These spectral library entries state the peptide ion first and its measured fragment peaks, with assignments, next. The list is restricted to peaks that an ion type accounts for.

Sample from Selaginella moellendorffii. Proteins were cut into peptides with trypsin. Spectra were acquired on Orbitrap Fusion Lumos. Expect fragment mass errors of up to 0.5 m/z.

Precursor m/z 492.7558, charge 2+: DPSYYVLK
[185.1,45] <a2>
[213.1,128] <b2>
[300.2,44] <b3>
[359.3,58] <y3>
[435.5,335] <y7^2+>
[445.3,70] <b4-H2O>
[484.0,999] <p-H2O^2+>
[522.5,209] <y4>
[523.6,70] <y4 13C>
[685.6,203] <y5>
[686.6,87] <y5 13C>
[725.5,67] <b6>
[754.6,233] <y6-H2O>
[772.6,495] <y6>
[773.6,189] <y6 13C>
[838.6,126] <b7>
Probability: 99%